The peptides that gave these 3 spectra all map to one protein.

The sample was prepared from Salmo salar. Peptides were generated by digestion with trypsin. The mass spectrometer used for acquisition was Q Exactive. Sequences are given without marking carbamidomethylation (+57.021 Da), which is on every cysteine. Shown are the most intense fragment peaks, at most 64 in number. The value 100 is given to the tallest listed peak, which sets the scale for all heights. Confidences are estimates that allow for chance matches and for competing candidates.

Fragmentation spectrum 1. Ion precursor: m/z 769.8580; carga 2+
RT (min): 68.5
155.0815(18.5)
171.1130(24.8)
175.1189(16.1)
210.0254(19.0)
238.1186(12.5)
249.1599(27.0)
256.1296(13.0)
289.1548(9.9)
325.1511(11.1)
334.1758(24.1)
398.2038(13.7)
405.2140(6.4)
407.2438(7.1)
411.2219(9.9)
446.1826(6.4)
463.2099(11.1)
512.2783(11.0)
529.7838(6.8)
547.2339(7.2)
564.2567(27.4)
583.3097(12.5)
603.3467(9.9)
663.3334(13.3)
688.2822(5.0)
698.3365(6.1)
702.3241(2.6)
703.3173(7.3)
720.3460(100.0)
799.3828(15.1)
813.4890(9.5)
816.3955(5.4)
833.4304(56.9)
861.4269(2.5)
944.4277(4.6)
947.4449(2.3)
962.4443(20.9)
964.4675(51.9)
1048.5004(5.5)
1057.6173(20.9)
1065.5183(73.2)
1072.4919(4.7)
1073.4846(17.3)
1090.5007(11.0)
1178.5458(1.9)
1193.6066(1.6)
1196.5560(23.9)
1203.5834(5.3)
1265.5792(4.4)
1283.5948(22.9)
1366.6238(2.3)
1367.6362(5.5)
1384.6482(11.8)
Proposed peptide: GPTSMTMLGVTCQR
P(correct): 0.99
Labelled peaks:
155.0815	b2
171.1130	int LG
175.1189	y1
238.1186	b3-H2O
256.1296	b3
325.1511	b4-H2O
446.1826	y3-NH3
463.2099	y3
547.2339	y4-NH3
564.2567	y4
688.2822	b7-H2O
703.3173	y6-NH3
720.3460	y6
833.4304	y7
947.4449	y8-NH3
964.4675	y8
1048.5004	y9-NH3
1065.5183	y9
1178.5458	y10-H2O
1196.5560	y10
1265.5792	y11-H2O
1283.5948	y11
1366.6238	y12-H2O
1384.6482	y12

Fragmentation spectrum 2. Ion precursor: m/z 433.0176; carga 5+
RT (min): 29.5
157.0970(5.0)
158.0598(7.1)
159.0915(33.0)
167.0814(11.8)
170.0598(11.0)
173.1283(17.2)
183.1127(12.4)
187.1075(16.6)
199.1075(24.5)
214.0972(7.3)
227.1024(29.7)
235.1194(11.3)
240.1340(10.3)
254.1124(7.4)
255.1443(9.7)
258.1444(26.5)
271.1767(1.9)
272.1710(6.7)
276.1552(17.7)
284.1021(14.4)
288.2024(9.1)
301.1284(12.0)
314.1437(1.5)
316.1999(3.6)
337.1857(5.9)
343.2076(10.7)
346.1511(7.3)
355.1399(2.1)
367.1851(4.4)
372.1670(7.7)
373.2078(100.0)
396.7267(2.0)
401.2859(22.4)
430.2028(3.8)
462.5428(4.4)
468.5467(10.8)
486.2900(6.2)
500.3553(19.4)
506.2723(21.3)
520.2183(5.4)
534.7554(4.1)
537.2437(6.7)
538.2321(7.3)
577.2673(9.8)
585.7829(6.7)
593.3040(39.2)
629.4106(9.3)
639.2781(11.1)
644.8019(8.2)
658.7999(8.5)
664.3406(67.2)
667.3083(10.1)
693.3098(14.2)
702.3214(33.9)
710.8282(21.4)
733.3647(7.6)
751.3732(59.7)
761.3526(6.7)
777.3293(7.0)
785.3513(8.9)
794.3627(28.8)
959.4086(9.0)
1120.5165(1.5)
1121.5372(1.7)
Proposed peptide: WNAQKPHNHGYSPSALPEK
P(correct): 0.99
Labelled peaks:
159.0915	imm W
187.1075	y3 2+
199.1075	int PE-CO
227.1024	int PE
235.1194	int PH
258.1444	y2-H2O
276.1552	y2
284.1021	b2-NH3
301.1284	b2
314.1437	int NAQ
355.1399	b3-NH3
372.1670	b3
373.2078	y3
486.2900	y4
577.2673	b10-NH3 2+
585.7829	b10 2+
593.3040	y11 2+
658.7999	b11-NH3 2+
667.3083	b11 2+
702.3214	b12-NH3 2+
710.8282	b12 2+
794.3627	b14-NH3 2+
Likely interfering peptide: LSASYAPR [z=2] - y2 272.1710, y3 343.2076, y4 506.2723, y6 664.3406, y7 751.3732

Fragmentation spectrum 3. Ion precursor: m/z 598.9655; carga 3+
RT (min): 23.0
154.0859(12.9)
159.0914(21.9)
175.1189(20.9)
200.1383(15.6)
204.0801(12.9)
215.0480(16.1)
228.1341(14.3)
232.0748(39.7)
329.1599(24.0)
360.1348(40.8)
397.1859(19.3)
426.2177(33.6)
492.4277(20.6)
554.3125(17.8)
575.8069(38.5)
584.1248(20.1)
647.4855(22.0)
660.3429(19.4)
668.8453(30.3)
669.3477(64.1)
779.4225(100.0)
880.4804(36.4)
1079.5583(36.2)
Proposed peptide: ACQVWAAQTPQKHNR
P(correct): 0.99
Labelled peaks:
159.0914	imm W
175.1189	y1
200.1383	int QV-CO
204.0801	a2
228.1341	int QV
232.0748	b2
329.1599	int WAA
360.1348	b3
426.2177	y3
554.3125	y4
575.8069	y10 2+
660.3429	y11-NH3 2+
668.8453	y11 2+
779.4225	y6
880.4804	y7
1079.5583	y9

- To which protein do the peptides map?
  Plasminogen (plg, A0A1S3S8H0).

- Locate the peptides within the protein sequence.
  WNAQKPHNHGYSPSALPEK (208-226), ACQVWAAQTPQKHNR (294-308), GPTSMTMLGVTCQR (487-500).

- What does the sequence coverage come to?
  A total of 48 of 805 residues (6%).